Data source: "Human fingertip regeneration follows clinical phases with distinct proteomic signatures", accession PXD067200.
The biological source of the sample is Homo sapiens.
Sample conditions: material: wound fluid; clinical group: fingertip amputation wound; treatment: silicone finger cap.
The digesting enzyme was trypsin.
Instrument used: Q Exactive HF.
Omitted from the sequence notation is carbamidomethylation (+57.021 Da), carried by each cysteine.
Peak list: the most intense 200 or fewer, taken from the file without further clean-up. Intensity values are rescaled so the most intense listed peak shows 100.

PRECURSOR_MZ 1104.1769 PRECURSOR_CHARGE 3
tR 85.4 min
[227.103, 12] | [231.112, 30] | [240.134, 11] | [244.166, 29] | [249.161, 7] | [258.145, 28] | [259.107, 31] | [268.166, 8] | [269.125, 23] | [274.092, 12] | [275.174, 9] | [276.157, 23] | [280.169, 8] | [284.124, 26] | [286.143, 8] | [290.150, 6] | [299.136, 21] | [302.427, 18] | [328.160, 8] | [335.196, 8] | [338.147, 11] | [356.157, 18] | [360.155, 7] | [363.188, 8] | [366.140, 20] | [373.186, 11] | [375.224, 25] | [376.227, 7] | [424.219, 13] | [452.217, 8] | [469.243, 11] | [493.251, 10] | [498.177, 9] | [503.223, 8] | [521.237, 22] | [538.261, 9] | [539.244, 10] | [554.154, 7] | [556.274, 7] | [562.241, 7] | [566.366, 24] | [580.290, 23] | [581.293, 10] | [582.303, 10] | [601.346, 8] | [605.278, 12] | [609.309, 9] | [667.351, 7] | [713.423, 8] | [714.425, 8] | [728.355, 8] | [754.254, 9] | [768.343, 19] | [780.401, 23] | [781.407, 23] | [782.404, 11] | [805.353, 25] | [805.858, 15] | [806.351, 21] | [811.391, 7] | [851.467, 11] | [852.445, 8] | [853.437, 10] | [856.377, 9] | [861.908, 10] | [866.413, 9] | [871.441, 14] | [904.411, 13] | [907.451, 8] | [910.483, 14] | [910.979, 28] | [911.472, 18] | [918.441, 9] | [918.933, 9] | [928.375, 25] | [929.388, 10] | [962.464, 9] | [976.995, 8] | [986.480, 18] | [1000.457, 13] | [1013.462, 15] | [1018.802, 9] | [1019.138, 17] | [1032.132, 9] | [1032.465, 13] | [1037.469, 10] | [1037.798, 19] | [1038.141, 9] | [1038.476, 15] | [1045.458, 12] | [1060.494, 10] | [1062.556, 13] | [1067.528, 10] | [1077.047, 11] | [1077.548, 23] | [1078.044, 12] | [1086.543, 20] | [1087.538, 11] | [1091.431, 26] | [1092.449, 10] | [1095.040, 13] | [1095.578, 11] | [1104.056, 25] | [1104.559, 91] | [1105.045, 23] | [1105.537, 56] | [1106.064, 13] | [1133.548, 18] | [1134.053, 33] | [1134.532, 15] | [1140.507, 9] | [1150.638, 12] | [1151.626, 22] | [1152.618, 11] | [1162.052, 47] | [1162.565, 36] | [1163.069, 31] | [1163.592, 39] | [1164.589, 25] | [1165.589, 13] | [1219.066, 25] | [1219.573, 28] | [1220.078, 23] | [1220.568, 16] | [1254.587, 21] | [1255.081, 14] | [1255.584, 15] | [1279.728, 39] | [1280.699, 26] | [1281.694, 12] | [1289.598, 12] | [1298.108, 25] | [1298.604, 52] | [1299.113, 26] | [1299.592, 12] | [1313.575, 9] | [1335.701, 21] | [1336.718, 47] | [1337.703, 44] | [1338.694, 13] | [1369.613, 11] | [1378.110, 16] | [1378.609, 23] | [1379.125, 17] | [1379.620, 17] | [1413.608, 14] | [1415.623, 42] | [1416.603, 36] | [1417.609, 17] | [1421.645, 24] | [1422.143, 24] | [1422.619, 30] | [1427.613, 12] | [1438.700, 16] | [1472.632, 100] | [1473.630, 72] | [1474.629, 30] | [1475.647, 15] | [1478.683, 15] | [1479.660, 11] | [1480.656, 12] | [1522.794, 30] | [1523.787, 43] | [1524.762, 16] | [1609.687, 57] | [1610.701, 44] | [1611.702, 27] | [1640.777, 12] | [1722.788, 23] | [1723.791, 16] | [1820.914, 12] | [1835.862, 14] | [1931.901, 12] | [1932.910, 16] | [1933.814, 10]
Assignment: SLGPNSCSANGPGLYLIHGPNLYCYS[+27.9949]DVEK, probability 85%
Modifications: formylation on S26; Molecular formula: C144H216N38O48S2; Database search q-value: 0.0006; Residues whose order the peaks leave open: S1-L2, P12-Y15, P20-L22, S26-D27, E29-K30
Annotated peaks: 240.134 -> b3-H2O, 258.145 -> b3, 268.166 -> internal-LGP, 269.125 -> internal-GPN, 276.157 -> y2, 299.136 -> internal-PNS, 356.157 -> internal-GPNS, 375.224 -> y3, 376.227 -> y3 iso1, 452.217 -> b5-NH3, 469.243 -> b5, 538.261 -> b6-H2O, 539.244 -> b6-NH3, 554.154 -> internal-CYS[+27.9949]D, 556.274 -> b6, 605.278 -> y5, 768.343 -> y6, 805.353 -> y13²⁺, 805.858 -> y13²⁺ iso1, 856.377 -> b9-H2O, 861.908 -> y14²⁺, 918.441 -> y15²⁺, 928.375 -> y7, 1037.469 -> y28³⁺, 1037.798 -> y28³⁺ iso1, 1038.141 -> y28³⁺ iso2, 1038.476 -> y28³⁺ iso3, 1045.458 -> b11, 1091.431 -> y8, 1133.548 -> y19²⁺, 1134.053 -> y19²⁺ iso1, 1162.052 -> y20²⁺, 1219.066 -> y21²⁺, 1219.573 -> y21²⁺ iso1, 1220.078 -> y21²⁺ iso2, 1254.587 -> y22²⁺, 1255.081 -> y22²⁺ iso1, 1255.584 -> y22²⁺ iso2, 1289.598 -> y23-NH3²⁺, 1298.108 -> y23²⁺, 1298.604 -> y23²⁺ iso1, 1299.113 -> y23²⁺ iso2, 1369.613 -> y24-NH3²⁺, 1378.110 -> y24²⁺, 1378.609 -> y24²⁺ iso1, 1415.623 -> y11, 1421.645 -> y25²⁺, 1422.143 -> y25²⁺ iso1, 1472.632 -> y12, 1473.630 -> y12 iso1, 1474.629 -> y12 iso2, 1478.683 -> y26²⁺, 1609.687 -> y13, 1610.701 -> y13 iso1, 1611.702 -> y13 iso2, 1722.788 -> y14, 1723.791 -> y14 iso1, 1835.862 -> y15